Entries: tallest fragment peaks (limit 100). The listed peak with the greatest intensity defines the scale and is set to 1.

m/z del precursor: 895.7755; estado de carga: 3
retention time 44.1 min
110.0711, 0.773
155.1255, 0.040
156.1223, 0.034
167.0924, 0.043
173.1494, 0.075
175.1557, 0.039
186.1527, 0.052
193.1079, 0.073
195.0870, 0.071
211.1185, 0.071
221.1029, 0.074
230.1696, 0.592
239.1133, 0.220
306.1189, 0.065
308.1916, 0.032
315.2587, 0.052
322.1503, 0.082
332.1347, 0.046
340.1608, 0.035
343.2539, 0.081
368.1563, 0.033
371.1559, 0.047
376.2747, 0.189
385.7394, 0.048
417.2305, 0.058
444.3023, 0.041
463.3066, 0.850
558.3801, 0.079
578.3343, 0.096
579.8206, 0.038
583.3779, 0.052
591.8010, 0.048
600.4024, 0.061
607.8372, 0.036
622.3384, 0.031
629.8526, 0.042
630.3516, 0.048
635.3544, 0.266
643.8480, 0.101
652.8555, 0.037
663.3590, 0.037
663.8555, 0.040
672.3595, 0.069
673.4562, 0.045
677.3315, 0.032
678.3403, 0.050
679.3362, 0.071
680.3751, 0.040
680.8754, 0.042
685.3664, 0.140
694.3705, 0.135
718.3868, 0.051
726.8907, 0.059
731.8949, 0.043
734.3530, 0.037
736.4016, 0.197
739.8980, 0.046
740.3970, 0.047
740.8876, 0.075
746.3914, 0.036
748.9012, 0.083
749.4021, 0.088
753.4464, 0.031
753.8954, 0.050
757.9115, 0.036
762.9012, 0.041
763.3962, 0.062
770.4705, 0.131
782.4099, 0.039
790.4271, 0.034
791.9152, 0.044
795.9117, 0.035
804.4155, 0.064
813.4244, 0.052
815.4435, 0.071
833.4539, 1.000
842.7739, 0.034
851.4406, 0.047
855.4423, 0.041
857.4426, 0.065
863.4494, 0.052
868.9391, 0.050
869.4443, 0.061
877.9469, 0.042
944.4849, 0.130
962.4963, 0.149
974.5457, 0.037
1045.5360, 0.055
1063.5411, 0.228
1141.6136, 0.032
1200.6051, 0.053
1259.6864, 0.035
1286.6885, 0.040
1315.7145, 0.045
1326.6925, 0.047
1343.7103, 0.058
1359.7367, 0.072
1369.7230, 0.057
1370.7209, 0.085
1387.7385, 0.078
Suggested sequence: (+229.16)-LTRTS(+79.97)GETTQTHTEPTGDSK(+229.16)
Match probability: 35%
Other possibilities: (+229.16)-LTRTSGET(+79.97)TQTHTEPTGDSK(+229.16) [25%]; (+229.16)-LTRTSGETT(+79.97)QTHTEPTGDSK(+229.16) [20%]; (+229.16)-LTRT(+79.97)SGETTQTHTEPTGDSK(+229.16) [10%]
Same sequence; the site is what is uncertain.
Protein: Proliferation marker protein Ki-67 (MKI67, P46013); Protein's organism: Homo sapiens; Observed mass: 2684.305 Da
Assigned peaks under the best match: 376.2747 -> y1; 463.3066 -> y2; 578.3343 -> y3; 635.3544 -> y4; 736.4016 -> y5; 833.4539 -> y6; 417.2305 -> y6²⁺; 962.4963 -> y7; 1063.5411 -> y8; 1200.6051 -> y9; 343.2539 -> b1; 444.3023 -> b2; 600.4024 -> b3; 718.3868 -> y5-H2O; 815.4435 -> y6-H2O; 944.4849 -> y7-H2O; 1045.5360 -> y8-H2O; 591.8010 -> y9-H2O²⁺; 583.3779 -> b3-NH3; 770.4705 -> b5-H3PO4; 385.7394 -> b5-H3PO4²⁺; 579.8206 -> b9-H3PO4²⁺; 1286.6885 -> b10-H3PO4; 643.8480 -> b10-H3PO4²⁺; 1387.7385 -> b11-H3PO4; 694.3705 -> b11-H3PO4²⁺; 734.3530 -> b11-H2O²⁺; 762.9012 -> b12-H3PO4²⁺; 813.4244 -> b13-H3PO4²⁺; 877.9469 -> b14-H3PO4²⁺; 315.2587 -> a1; 211.1185 -> int(TH-CO); 221.1029 -> int(TH-H2O); 239.1133 -> int(TH); 322.1503 -> int(THT-H2O); 340.1608 -> int(THT); 368.1563 -> int(HTE); 371.1559 -> int(PTGD); 110.0711 -> immonium H; 230.1696 -> tag ion; 763.3962 -> b12-H3PO4²⁺+i

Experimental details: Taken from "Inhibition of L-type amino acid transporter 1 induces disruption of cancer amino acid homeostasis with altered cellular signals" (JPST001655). Material from Homo sapiens was analysed. Recorded for this sample: material: biliary tract cancer cells; strain: KKU-100; time: 15 min; extract: Fe(III)-IMAC phosphopeptide enrichment. Peptides were produced with trypsin as the protease. The instrument in this experiment was Q Exactive.